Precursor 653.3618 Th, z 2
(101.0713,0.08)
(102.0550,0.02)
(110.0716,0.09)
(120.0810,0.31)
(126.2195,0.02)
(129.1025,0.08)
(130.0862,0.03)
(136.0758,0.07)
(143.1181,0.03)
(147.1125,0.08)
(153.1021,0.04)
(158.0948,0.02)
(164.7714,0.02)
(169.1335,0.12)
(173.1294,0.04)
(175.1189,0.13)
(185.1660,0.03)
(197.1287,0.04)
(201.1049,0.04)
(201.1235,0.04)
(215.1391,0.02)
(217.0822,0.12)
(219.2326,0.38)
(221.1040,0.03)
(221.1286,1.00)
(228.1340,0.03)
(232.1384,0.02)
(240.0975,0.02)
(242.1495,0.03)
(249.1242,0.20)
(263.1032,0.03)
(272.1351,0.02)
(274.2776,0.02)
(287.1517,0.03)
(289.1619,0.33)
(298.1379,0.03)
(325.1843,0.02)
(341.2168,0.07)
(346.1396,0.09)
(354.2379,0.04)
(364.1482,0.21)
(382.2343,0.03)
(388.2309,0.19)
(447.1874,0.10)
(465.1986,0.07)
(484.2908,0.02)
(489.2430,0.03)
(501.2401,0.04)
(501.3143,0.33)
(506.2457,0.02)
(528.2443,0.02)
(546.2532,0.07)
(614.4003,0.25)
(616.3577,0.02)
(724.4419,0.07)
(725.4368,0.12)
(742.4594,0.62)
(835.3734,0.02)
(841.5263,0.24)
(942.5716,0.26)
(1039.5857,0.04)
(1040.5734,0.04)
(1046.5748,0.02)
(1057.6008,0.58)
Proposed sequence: TFDTVQILVGGR (prob. 99%)
Modifications: none | Calculated monoisotopic mass: 1304.7089 Da | Explained intensity: 78% | Bond coverage: 10 of 11 | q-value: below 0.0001
Peak identities:
221.1286,a2+
742.4594,y7+
1057.6008,y10+
501.3143,y5+
289.1619,y3+
120.0810,imm. F
942.5716,y9+
614.4003,y6+
841.5263,y8+
364.1482,b3+
249.1242,b2+
388.2309,y4+
175.1189,y1+
725.4368,y7-NH3+
217.0822,int DT
447.1874,b4-H2O+
346.1396,b3-H2O+
101.0713,imm. Q
341.2168,int VQI
546.2532,b5-H2O+
465.1986,b4+
173.1294,int TV-CO
201.1235,int TV
1040.5734,y10-NH3+
1039.5857,y10-H2O+
228.1340,int VQ
242.1495,int QI
263.1032,int FD
232.1384,y2+
484.2908,y5-NH3+
272.1351,y3-NH3+
158.0948,y1-NH3+

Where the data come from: The sample was obtained from Drosophila melanogaster. The study examines how the CELF family RNA-binding protein Bruno 1 (Bru1) controls myofibril assembly, growth and maturation and a developmental splicing transition in Drosophila indirect flight muscle. Whole-proteome label-free mass spectrometry compared control (w1118) and bru1 mutant (bru1M2) flight muscle at 72 h after puparium formation and in 1-day adults, with 4 biological replicates per genotype, alongside mRNA-Seq. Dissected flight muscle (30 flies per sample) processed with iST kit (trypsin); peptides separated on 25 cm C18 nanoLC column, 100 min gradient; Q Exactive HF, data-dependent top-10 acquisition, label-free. Proteolytic enzyme: trypsin. For these measurements the instrument was Q Exactive HF and fragmentation was done by HCD.